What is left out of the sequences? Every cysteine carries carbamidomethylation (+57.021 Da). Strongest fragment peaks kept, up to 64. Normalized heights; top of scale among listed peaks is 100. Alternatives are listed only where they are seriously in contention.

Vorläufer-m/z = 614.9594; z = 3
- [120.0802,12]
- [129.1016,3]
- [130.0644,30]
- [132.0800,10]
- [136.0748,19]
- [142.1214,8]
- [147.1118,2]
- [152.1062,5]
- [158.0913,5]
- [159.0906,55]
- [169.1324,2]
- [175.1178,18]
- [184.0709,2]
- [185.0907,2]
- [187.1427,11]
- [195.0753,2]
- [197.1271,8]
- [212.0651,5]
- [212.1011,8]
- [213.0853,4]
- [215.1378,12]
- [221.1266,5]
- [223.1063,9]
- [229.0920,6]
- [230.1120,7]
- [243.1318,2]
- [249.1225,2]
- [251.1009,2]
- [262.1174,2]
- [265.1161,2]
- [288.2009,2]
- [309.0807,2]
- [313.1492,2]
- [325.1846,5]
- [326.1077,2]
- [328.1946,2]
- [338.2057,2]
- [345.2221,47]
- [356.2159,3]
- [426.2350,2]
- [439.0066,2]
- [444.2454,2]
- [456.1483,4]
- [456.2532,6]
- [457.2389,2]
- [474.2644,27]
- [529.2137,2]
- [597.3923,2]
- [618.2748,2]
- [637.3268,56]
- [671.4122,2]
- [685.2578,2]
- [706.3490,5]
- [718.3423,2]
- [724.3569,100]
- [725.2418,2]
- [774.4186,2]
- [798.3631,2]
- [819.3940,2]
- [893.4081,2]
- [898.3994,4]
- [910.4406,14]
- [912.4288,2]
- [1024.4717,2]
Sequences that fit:
1. LTQTFNNNWSYEGLR: high
Calculated mass: 1841.8697 Da | Explained intensity: 80% | Bonds covered: 10 of 14 | Protein's organism: Homo sapiens | Residues the ladder does not order: L1-T2, Q3-T4, F5-N7
Ions assigned:
- [120.0802,12] (F immonium)
- [129.1016,3] (unknown)
- [130.0644,30] (unknown)
- [132.0800,10] (unknown)
- [136.0748,19] (Y immonium)
- [142.1214,8] (unknown)
- [147.1118,2] (unknown)
- [152.1062,5] (unknown)
- [158.0913,5] (y1-17)
- [159.0906,55] (W immonium)
- [169.1324,2] (unknown)
- [175.1178,18] (y1)
- [184.0709,2] (unknown)
- [185.0907,2] (unknown)
- [187.1427,11] (a2)
- [195.0753,2] (unknown)
- [197.1271,8] (b2-18)
- [212.0651,5] (unknown)
- [212.1011,8] (int. TQ-18)
- [213.0853,4] (unknown)
- [215.1378,12] (b2)
- [221.1266,5] (int. TF-28)
- [223.1063,9] (int. SY-28)
- [229.0920,6] (int. NN)
- [230.1120,7] (int. TQ)
- [243.1318,2] (unknown)
- [249.1225,2] (int. TF)
- [251.1009,2] (int. SY)
- [262.1174,2] (int. FN)
- [265.1161,2] (unknown)
- [288.2009,2] (y2)
- [309.0807,2] (unknown)
- [313.1492,2] (unknown)
- [325.1846,5] (b3-18)
- [326.1077,2] (unknown)
- [328.1946,2] (y3-17)
- [338.2057,2] (unknown)
- [345.2221,47] (y3)
- [356.2159,3] (unknown)
- [426.2350,2] (b4-18)
- [439.0066,2] (unknown)
- [444.2454,2] (b4)
- [456.1483,4] (unknown)
- [456.2532,6] (y4-18)
- [457.2389,2] (y4-17)
- [474.2644,27] (y4)
- [529.2137,2] (int. NNNW)
- [597.3923,2] (unknown)
- [618.2748,2] (y10-17(2+))
- [637.3268,56] (y5)
- [671.4122,2] (unknown)
- [685.2578,2] (unknown)
- [706.3490,5] (y6-18)
- [718.3423,2] (unknown)
- [724.3569,100] (y6)
- [725.2418,2] (unknown)
- [774.4186,2] (unknown)
- [798.3631,2] (unknown)
- [819.3940,2] (b7)
- [893.4081,2] (y7-17)
- [898.3994,4] (unknown)
- [910.4406,14] (y7)
- [912.4288,2] (unknown)
- [1024.4717,2] (y8)

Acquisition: Sample source (organism): Homo sapiens. The peptide ions were fragmented by HCD.